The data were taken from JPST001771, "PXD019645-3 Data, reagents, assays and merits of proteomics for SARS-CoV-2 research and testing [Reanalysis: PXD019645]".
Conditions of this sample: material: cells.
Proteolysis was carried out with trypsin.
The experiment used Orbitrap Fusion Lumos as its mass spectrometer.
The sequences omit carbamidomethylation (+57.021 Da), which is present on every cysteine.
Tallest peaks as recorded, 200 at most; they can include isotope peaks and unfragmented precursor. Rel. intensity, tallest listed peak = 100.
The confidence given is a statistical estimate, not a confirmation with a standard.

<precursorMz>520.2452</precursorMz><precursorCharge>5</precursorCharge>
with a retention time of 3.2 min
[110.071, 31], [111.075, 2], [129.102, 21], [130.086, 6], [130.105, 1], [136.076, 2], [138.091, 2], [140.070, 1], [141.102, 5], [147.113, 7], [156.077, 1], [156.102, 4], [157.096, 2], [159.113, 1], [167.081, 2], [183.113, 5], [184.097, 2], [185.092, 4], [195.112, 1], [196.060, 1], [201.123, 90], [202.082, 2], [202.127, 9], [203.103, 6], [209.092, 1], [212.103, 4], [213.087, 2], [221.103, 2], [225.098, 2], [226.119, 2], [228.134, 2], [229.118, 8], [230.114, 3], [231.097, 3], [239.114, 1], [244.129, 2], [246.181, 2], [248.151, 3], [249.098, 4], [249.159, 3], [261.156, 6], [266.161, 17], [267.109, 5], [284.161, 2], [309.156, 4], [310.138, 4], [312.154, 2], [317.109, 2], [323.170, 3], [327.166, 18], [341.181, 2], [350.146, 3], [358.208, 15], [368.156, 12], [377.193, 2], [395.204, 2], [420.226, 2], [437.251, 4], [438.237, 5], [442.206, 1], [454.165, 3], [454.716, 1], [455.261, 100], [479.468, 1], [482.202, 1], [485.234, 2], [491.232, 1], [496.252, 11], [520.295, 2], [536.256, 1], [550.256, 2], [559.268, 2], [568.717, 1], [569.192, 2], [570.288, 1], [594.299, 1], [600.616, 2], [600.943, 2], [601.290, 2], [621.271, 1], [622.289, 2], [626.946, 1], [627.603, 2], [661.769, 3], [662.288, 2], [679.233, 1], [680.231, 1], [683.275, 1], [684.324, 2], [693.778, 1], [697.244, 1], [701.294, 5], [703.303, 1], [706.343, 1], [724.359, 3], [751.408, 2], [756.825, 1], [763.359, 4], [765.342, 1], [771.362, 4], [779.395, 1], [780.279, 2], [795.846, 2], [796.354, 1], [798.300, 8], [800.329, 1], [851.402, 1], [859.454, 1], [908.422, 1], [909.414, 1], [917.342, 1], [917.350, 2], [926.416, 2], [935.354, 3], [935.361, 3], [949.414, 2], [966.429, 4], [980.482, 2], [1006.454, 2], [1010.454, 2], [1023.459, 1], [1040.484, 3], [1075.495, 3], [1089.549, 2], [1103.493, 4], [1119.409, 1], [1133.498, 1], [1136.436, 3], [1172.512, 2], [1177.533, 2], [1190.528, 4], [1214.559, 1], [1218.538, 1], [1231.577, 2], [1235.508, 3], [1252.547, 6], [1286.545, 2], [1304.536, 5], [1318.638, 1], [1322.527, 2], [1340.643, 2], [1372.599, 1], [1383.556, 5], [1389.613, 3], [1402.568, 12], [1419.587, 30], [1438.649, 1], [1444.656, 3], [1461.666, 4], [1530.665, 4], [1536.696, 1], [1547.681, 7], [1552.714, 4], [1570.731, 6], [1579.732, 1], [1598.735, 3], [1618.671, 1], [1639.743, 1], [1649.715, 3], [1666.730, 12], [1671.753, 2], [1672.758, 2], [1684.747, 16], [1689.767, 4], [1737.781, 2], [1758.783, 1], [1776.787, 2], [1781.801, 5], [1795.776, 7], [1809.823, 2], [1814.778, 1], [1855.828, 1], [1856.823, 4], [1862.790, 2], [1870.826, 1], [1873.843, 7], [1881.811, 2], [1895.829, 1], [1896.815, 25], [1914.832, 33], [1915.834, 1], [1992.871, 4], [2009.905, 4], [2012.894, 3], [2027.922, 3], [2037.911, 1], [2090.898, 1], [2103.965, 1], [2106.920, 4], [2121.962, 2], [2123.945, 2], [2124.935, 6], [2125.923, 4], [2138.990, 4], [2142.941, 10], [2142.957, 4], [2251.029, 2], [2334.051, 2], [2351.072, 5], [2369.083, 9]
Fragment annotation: 147.113 (y1); 261.156 (y2); 358.208 (y3); 455.261 (y4); 228.134 (y4²⁺); 570.288 (y5); 684.324 (y6); 771.362 (y7); 908.422 (y8); 454.716 (y8²⁺); 1252.547 (y11); 1389.613 (y12); 795.846 (y14²⁺); 1776.787 (y16); 1873.843 (y17); 2138.990 (y19); 2369.083 (y21); 229.118 (b2); 724.359 (b6); 1689.767 (b15); 2027.922 (b18); 2142.941 (b19); 129.102 (y1-H2O); 130.086 (y1-NH3); 244.129 (y2-NH3); 341.181 (y3-NH3); 437.251 (y4-H2O); 438.237 (y4-NH3); 1133.498 (y10-H2O); 1758.783 (y16-H2O); 1855.828 (y17-H2O); 1856.823 (y17-NH3); 2121.962 (y19-NH3); 2251.029 (y20-NH3); 2351.072 (y21-H2O); 312.154 (b3-H2O); 1809.823 (b16-NH3); 2009.905 (b18-H2O); 2124.935 (b19-H2O); 201.123 (a2); 157.096 (internal PS-CO); 167.081 (internal PS-H2O); 185.092 (internal PS); 195.112 (internal PP); 202.082 (internal SN); 203.103 (internal TE-CO); 212.103 (internal PN); 213.087 (internal DP); 221.103 (internal HT-H2O); 225.098 (internal HS); 230.114 (internal TQ); 231.097 (internal TE); 239.114 (internal HT); 249.098 (internal EH-H2O); 266.161 (internal HK); 267.109 (internal EH); 284.161 (internal PSV); 309.156 (internal PPN); 310.138 (internal DPP); 317.109 (internal SND); 350.146 (internal TEH-H2O); 368.156 (internal TEH); 377.193 (internal EHK-H2O); 395.204 (internal EHK); 454.165 (internal DHSN); 482.202 (internal HTQD); 485.234 (internal PSVSN); 496.252 (internal TEHK); 110.071 (immonium H); 111.075 (immonium H isotope); 130.105 (y1-H2O isotope); 202.127 (a2 isotope); 796.354 (y14²⁺ isotope); 2125.923 (b19-H2O isotope)
Peptide: DLTEHKPSVSNHTQDHSNDPPNK
Probability correct: 99%
Mods: none; Formula: C107H165N35O41; Precursor mass error: -0.2 ppm; Share of listed intensity explained: 56%; Bonds covered: 15 of 22